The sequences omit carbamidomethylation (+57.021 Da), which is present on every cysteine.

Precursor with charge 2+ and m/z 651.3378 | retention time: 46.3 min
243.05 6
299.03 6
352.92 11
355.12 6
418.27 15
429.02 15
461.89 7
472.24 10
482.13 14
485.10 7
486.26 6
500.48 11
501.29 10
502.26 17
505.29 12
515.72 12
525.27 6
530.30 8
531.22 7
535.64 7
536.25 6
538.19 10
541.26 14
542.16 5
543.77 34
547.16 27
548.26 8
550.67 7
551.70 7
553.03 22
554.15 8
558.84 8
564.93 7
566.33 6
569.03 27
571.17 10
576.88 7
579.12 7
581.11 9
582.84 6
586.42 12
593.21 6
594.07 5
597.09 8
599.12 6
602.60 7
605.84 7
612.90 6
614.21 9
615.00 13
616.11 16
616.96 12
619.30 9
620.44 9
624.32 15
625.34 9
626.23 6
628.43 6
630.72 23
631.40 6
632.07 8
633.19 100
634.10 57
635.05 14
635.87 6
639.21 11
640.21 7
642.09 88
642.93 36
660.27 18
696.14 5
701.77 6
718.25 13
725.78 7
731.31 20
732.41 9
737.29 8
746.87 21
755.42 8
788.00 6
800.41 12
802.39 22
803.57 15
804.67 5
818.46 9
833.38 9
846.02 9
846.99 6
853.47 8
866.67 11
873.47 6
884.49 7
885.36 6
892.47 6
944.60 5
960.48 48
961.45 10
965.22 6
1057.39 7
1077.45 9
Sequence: ELVSAAALENER (prob. 0.99)
Formula: C54H92N16O21 | Theoretical neutral mass: 1300.6623 Da | Mass error: -1.0 ppm | Share of listed intensity explained: 22% | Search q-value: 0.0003 | Order not fixed by the main ion series: E1-L2, N10-R12
Explained peaks: 960.48 (y9); 547.16 (y4); 802.39 (y7); 731.31 (y6); 660.27 (y5); 429.02 (b4); 624.32 (b7-18); 418.27 (y3); 482.13 (b5-18); 961.45 (y9 13C); 571.17 (b6); 472.24 (a5); 732.41 (y6 13C); 548.26 (y4 13C); 737.29 (b8-18); 755.42 (b8); 884.49 (b9); 243.05 (b2); 873.47 (y8)

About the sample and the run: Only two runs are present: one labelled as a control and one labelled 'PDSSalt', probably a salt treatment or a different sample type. The digestion used trypsin. Fragmentation used: CID. Expect fragment mass errors of up to 0.5 m/z.